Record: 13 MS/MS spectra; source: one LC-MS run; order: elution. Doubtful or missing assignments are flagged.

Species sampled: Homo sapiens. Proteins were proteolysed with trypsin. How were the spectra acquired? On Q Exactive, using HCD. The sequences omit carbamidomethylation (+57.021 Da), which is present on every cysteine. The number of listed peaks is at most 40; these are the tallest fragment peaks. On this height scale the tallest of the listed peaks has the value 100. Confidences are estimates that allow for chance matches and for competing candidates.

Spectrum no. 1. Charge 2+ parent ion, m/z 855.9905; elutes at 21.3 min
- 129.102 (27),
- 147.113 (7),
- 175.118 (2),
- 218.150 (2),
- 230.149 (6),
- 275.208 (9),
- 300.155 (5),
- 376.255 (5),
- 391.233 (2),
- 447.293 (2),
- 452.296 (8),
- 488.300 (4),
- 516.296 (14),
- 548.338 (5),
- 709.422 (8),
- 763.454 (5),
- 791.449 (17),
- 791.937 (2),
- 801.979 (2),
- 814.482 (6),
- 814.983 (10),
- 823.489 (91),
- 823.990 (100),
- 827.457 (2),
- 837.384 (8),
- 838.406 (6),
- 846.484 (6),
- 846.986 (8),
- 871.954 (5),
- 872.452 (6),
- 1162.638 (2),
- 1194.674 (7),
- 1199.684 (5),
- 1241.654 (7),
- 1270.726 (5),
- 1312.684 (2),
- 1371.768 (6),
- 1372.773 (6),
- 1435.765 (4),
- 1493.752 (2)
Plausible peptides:
1. RM(ox)VIPNQPPLTATKK as its M+1 isotope	0.90
Organism: Homo sapiens
Precursor neutral mass: 1709.966 Da (M+1 peak)
Peak labels: y1-H2O at 129.10, y1 at 147.11, y2 at 275.21, y3 at 376.26, y4 at 447.29, b4-CH4SO at 452.30, a4 at 488.30, b4 at 516.30, y5 at 548.34, b7-CH4SO at 791.45, parent-CH4SO^2 at 823.49, parent-CH4SO^2+i at 823.99, parent-H2O^2 at 846.48, parent-H2O^2+i at 846.99, b10 at 1162.64, y11 at 1194.67, b11-CH4SO at 1199.68, b12-CH4SO at 1270.73, b13-CH4SO at 1371.77, b13-CH4SO+i at 1372.77, b13 at 1435.77

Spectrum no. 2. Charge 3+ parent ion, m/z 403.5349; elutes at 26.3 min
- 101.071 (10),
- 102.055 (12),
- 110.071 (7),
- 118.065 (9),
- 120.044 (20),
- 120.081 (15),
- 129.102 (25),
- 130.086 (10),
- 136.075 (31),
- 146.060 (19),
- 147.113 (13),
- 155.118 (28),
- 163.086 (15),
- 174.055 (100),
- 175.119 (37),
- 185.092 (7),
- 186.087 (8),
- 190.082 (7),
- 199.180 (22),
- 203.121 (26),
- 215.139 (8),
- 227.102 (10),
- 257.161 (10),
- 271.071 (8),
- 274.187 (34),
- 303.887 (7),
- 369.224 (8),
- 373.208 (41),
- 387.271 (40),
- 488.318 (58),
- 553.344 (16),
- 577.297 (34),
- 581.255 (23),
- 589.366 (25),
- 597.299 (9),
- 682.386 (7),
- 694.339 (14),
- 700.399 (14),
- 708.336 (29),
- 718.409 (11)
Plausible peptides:
1. W(kyn)DGQETTLVR	0.90
Organism: Homo sapiens
Precursor neutral mass: 1207.583 Da
Peak labels: imm. Q at 101.07, imm. E at 102.06, a1 at 163.09, y1 at 175.12, y2-NH3 at 257.16, y2 at 274.19, y3 at 387.27, y4 at 488.32, y5 at 589.37, y6-H2O at 700.40, y6 at 718.41

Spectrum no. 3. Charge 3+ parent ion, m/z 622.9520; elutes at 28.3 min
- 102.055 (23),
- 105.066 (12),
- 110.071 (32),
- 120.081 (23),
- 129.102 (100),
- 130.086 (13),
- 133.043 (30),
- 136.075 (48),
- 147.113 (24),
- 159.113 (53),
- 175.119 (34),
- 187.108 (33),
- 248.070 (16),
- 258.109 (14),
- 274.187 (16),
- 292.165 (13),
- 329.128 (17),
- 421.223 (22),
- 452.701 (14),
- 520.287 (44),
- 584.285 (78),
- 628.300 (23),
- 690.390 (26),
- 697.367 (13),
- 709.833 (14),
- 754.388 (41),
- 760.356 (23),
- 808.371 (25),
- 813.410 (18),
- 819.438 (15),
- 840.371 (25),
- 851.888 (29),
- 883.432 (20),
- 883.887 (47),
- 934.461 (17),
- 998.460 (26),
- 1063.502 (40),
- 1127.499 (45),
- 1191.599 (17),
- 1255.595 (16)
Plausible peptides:
1. VSCTYKEDEGLYM(ox)VR as its M+1 isotope	0.99
Organism: Homo sapiens
Precursor neutral mass: 1865.834 Da (M+1 peak)
Peak labels: imm. E at 102.06, imm. C(cam) at 133.04, imm. Y at 136.08, a2 at 159.11, y1 at 175.12, b2 at 187.11, int. SC at 248.07, y2 at 274.19, int. YK at 292.17, b3-H2O at 329.13, y3 at 421.22, y4-CH4SO at 520.29, y4 at 584.29, y10^2 at 628.30, y6-CH4SO at 690.39, y5 at 697.37, y11^2 at 709.83, y6 at 754.39, y12^2 at 760.36, y13-CH4SO^2 at 808.37, y7-CH4SO at 819.44, y13^2 at 840.37, y14-CH4SO^2 at 851.89, y7 at 883.43, y14^2 at 883.89, y8-CH4SO at 934.46, y8 at 998.46, y9-CH4SO at 1063.50, y9 at 1127.50, y10-CH4SO at 1191.60, y10 at 1255.60

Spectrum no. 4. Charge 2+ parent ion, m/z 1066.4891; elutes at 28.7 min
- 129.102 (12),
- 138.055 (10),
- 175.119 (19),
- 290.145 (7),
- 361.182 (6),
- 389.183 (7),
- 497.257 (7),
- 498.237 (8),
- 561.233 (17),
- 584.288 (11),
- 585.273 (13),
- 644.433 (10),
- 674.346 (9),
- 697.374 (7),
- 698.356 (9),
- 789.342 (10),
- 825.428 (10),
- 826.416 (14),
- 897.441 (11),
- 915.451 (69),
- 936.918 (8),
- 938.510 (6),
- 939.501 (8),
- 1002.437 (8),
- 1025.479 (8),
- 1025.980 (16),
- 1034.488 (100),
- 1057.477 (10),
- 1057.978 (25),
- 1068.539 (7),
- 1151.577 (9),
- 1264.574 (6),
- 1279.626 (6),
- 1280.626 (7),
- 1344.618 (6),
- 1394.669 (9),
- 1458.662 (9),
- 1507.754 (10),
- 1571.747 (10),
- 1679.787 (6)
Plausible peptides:
1. KMEGDLNEM(ox)EIQLSHAN(deam)R	0.99
Precursor neutral mass: 2130.964 Da
Peak labels: y1 at 175.12, y2 at 290.15, y3 at 361.18, b3 at 389.18, y4 at 498.24, b5 at 561.23, y5 at 585.27, y6 at 698.36, y7 at 826.42, y16^2 at 936.92, y8 at 939.50, y17^2 at 1002.44, parent-CH4SO^2 at 1034.49, parent-H2O^2 at 1057.48, parent-NH3^2 at 1057.98, y9 at 1068.54, y10-CH4SO at 1151.58, y11-CH4SO at 1280.63, y11 at 1344.62, y12-CH4SO at 1394.67, y12 at 1458.66, y13-CH4SO at 1507.75, y13 at 1571.75, y15-CH4SO at 1679.79

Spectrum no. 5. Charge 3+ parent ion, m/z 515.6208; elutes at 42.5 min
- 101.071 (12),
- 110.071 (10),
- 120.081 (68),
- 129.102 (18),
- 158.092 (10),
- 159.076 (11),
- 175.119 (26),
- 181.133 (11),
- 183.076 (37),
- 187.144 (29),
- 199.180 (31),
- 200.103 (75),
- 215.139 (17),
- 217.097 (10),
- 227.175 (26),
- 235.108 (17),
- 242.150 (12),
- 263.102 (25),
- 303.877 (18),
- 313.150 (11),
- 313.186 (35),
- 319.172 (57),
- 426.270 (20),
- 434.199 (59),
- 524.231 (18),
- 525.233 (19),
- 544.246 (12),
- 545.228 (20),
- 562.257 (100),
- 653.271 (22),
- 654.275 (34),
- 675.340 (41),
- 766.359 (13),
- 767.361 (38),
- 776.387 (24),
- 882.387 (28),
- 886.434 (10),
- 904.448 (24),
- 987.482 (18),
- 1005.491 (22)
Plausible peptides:
1. AQLLITGATLQDSGR as its M+1 isotope	0.99
Organism: Homo sapiens
Precursor neutral mass: 1543.841 Da (M+1 peak)
Peak labels: imm. Q at 101.07, y1-NH3 at 158.09, int. TG at 159.08, y1 at 175.12, b2-NH3 at 183.08, int. IT-CO at 187.14, int. LL-CO at 199.18, b2 at 200.10, int. IT at 215.14, int. LL at 227.18, int. QL at 242.15, b3 at 313.19, y3 at 319.17, b4 at 426.27, y4 at 434.20, y5-H2O at 544.25, y5-NH3 at 545.23, y5 at 562.26, y6 at 675.34, y7 at 776.39, y9-H2O at 886.43, y9 at 904.45, y10-H2O at 987.48, y10 at 1005.49

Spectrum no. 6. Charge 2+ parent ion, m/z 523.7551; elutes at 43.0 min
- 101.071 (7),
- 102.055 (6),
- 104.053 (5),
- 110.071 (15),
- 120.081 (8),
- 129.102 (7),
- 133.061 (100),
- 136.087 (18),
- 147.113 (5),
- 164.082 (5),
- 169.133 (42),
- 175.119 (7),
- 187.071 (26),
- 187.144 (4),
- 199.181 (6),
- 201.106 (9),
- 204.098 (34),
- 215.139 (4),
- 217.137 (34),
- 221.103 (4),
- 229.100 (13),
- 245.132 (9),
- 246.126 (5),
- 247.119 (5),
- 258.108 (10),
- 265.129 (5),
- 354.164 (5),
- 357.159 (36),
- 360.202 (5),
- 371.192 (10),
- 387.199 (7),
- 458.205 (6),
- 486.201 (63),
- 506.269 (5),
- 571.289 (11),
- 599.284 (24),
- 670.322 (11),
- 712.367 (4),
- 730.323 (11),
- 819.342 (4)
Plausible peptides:
1. LMPMQQ(deam)IAN	0.50
2. LMPMQ(deam)QIAN	0.45
Organism: Homo sapiens
Precursor neutral mass: 1045.496 Da
Peak labels under the best match: imm. Q at 101.07, imm. M at 104.05, y1 at 133.06, y2-NH3 at 187.07, y2 at 204.10, a2 at 217.14, b2 at 245.13, int. PMQ at 357.16, int. QQ(deam)I at 371.19, int. PMQQ(deam) at 486.20, int. PMQQ(deam)I at 599.28, int. PMQQ(deam)IA at 670.32, b6 at 730.32

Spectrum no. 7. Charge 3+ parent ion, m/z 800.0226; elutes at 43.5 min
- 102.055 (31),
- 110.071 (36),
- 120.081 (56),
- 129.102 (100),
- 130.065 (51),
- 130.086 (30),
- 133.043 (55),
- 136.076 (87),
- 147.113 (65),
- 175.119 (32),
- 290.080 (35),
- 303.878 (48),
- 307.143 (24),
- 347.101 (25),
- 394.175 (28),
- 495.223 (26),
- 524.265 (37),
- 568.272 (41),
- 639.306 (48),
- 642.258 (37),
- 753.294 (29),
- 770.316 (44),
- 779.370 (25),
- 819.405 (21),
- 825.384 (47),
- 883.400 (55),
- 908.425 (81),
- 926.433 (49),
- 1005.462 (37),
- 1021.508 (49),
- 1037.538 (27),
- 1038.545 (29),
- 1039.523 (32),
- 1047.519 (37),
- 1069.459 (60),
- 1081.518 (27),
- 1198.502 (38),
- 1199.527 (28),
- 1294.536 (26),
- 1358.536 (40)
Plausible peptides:
1. ETSHLAWTICEGELQM(ox)TSCK as its M+1 isotope	0.99
Organism: Homo sapiens
Precursor neutral mass: 2397.046 Da (M+1 peak)
Peak labels: a1 at 102.06, imm. H at 110.07, y1-H2O at 129.10, y1-NH3 at 130.09, imm. C(cam) at 133.04, y1 at 147.11, int. CE at 290.08, y2 at 307.14, int. CEG at 347.10, y3 at 394.18, y4 at 495.22, b5 at 568.27, b6 at 639.31, y5 at 642.26, y6-NH3 at 753.29, y6 at 770.32, y7-CH4SO at 819.41, b7 at 825.38, y7 at 883.40, b8-H2O at 908.43, b8 at 926.43, y9-CH4SO at 1005.46, b9-H2O at 1021.51, b9 at 1039.52, y9 at 1069.46, y10 at 1198.50, y11-CH4SO at 1294.54, y11 at 1358.54

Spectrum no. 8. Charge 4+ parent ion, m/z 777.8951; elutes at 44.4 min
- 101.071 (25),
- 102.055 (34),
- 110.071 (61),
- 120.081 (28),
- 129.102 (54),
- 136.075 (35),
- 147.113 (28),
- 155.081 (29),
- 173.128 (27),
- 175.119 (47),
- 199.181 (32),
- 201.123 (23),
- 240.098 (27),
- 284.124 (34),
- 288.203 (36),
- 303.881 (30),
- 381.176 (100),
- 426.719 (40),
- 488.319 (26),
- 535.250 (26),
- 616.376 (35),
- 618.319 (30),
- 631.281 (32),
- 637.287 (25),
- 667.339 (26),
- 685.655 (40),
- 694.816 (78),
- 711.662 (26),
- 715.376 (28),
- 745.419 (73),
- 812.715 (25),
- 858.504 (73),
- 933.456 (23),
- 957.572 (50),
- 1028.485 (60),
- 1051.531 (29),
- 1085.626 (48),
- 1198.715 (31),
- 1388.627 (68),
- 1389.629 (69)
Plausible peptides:
1. EQEEMKKQNQQDQHQIQVLEQSILR as its M+1 isotope	0.90
Organism: Homo sapiens
Precursor neutral mass: 3107.551 Da (M+1 peak)
Peak labels: imm. Q at 101.07, a1 at 102.06, imm. H at 110.07, y1 at 175.12, b2-H2O at 240.10, y2 at 288.20, y4 at 488.32, y5 at 616.38, y6 at 745.42, y7 at 858.50, y8 at 957.57, y9 at 1085.63, y10 at 1198.72

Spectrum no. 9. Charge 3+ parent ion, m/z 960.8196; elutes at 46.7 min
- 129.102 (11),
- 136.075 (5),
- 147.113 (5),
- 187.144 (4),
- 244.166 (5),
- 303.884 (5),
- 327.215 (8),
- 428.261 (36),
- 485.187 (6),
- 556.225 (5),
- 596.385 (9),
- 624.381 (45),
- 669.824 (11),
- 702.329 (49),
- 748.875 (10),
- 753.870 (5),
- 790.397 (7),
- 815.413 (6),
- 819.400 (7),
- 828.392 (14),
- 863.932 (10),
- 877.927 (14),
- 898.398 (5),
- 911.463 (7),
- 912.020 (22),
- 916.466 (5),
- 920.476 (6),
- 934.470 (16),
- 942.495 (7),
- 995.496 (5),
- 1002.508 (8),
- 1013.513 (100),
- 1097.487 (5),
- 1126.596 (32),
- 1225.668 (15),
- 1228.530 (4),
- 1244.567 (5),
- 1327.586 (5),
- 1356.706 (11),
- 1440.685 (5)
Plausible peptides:
1. RVATPVD(-h2o)W(ox)KDGDSVMVLPTIPEEEAK	0.35
Precursor neutral mass: 2879.437 Da
Peak labels: y1-H2O at 129.10, y1 at 147.11, b3 at 327.22, b4 at 428.26, int. PEEE at 485.19, int. PEEEA at 556.23, a6 at 596.39, b6 at 624.38, b12^2 at 669.82, y6 at 702.33, b14-H2O^2 at 753.87, y7 at 815.41, b15^2 at 828.39, b16^2 at 877.93, y8 at 916.47, b17^2 at 934.47, y9-H2O at 995.50, y9 at 1013.51, y10 at 1126.60, y11 at 1225.67, y12 at 1356.71

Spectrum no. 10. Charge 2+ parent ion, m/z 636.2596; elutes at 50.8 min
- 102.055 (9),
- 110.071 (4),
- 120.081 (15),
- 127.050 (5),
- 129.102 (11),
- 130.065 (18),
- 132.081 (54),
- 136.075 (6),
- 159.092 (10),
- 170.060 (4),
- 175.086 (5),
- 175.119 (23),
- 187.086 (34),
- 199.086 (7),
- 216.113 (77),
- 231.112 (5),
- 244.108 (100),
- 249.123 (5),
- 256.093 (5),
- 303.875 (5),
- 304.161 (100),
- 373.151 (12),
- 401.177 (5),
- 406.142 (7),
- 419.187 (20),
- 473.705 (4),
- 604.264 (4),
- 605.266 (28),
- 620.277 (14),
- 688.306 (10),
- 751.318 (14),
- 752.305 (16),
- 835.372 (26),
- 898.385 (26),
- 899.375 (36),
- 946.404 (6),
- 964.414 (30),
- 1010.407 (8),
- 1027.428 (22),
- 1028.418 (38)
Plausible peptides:
1. GWEFM(ox)WN(deam)ER	0.98
Precursor neutral mass: 1270.505 Da
Peak labels: imm. E at 102.06, imm. F at 120.08, imm. W at 159.09, y1 at 175.12, a2 at 216.11, b2 at 244.11, y2 at 304.16, b3 at 373.15, y3-H2O at 401.18, y3 at 419.19, parent-CH4SO^2 at 604.26, y4 at 605.27, y5-CH4SO at 688.31, y5 at 752.31, y6-CH4SO at 835.37, y6 at 899.38, y7-CH4SO at 964.41, y7-H2O at 1010.41, y7 at 1028.42

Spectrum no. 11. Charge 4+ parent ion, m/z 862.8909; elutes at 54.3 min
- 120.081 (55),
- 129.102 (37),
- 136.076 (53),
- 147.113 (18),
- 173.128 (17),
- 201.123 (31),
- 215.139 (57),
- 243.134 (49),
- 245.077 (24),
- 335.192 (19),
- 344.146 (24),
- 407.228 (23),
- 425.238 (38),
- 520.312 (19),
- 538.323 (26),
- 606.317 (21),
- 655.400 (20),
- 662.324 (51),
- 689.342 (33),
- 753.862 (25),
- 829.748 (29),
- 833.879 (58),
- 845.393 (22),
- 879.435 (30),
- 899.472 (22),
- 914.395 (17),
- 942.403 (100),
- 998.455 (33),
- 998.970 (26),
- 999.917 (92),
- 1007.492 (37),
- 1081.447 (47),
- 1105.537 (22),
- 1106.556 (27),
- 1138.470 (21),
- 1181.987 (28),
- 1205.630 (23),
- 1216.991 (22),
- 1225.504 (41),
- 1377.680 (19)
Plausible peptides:
1. ELISLVEDVSSNYDGCCEGDVVQCIRDTSK as its M+1 isotope	0.99
Organism: Homo sapiens
Precursor neutral mass: 3447.534 Da (M+1 peak)
Peak labels: y1-H2O at 129.10, imm. Y at 136.08, y1 at 147.11, int. IS-CO at 173.13, int. IS at 201.12, a2 at 215.14, b2 at 243.13, int. ED at 245.08, y3 at 335.19, int. VED at 344.15, b4-H2O at 425.24, b5-H2O at 538.32, y5 at 606.32, b6 at 655.40, y12^2 at 689.34, y13^2 at 753.86, y14^2 at 833.88, y7 at 879.44, b8 at 899.47, y16^2 at 942.40, y17^2 at 999.92, y8 at 1007.49, y18^2 at 1081.45, y9 at 1106.56, y19^2 at 1138.47, y20^2 at 1181.99, y10 at 1205.63, y21-NH3^2 at 1216.99, y21^2 at 1225.50, y12 at 1377.68

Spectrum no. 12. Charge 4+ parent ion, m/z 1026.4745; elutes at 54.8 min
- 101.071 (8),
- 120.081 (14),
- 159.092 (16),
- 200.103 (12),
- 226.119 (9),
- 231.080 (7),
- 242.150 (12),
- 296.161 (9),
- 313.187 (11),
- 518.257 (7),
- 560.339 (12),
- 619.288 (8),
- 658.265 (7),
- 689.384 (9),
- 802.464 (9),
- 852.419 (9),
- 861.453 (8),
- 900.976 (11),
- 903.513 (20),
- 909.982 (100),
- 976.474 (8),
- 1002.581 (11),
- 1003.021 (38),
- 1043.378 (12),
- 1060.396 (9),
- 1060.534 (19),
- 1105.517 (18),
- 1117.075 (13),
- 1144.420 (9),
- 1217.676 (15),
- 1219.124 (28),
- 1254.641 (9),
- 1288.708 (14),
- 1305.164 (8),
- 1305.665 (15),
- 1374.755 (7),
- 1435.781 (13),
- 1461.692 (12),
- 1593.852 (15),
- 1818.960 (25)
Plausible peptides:
1. QAIDDDCNQTGQM(ox)TAGFLDWPQGTFASQVTLEGDKLK as its M+1 isotope	0.90
Organism: Homo sapiens
Precursor neutral mass: 4101.869 Da (M+1 peak)
Peak labels: a1 at 101.07, imm. F at 120.08, imm. W at 159.09, b2 at 200.10, int. PQ at 226.12, b3-NH3 at 296.16, b3 at 313.19, y5 at 560.34, b6 at 658.27, y6 at 689.38, y7 at 802.46, y16^2 at 861.45, y17-H2O^2 at 900.98, y8 at 903.51, y17^2 at 909.98, y9 at 1002.58, y18^2 at 1003.02, b9-NH3 at 1043.38, b9 at 1060.40, y19^2 at 1060.53, y20^2 at 1117.08, b10-NH3 at 1144.42, y11 at 1217.68, y22^2 at 1219.12, y23^2 at 1254.64, y12 at 1288.71, y24^2 at 1305.16, y24^2+i at 1305.67, y13 at 1435.78, y15 at 1593.85, y17 at 1818.96

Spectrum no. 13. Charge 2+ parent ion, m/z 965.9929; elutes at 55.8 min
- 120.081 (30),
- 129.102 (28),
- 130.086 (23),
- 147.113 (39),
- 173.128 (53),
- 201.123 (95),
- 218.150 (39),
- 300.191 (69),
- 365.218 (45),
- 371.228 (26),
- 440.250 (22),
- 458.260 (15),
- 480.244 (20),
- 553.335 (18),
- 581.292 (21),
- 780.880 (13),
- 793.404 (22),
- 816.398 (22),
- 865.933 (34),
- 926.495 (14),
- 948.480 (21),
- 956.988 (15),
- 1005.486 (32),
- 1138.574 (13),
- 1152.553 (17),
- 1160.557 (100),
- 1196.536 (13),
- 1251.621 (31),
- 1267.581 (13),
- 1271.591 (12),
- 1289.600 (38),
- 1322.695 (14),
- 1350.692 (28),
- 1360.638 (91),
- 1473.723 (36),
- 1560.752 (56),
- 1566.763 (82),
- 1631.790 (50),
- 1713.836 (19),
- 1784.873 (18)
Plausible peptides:
1. SLVASLAEPDFVVTDFAK plus a sodium ion in place of a proton (+21.982 Da), site not determined	0.90
Organism: Homo sapiens
Precursor neutral mass: 1929.971 Da
Peak labels: imm. F at 120.08, y1-H2O at 129.10, y1-NH3 at 130.09, y1 at 147.11, a2 at 173.13, b2 at 201.12, y2 at 218.15, b3 at 300.19, y3 at 365.22, b4 at 371.23, b5-H2O at 440.25, b5 at 458.26, y4 at 480.24, b6-H2O at 553.34, y5 at 581.29, y14^2 at 780.88, y15^2 at 816.40, y16^2 at 865.93, y8 at 926.50, parent-H2O^2 at 956.99, b10 at 1005.49, b11 at 1152.55, y10 at 1160.56, b12 at 1251.62, y11-H2O at 1271.59, y11 at 1289.60, a13 at 1322.70, b13 at 1350.69, y12 at 1360.64, y13 at 1473.72, y14 at 1560.75, b15 at 1566.76, y15 at 1631.79, b16 at 1713.84, b17 at 1784.87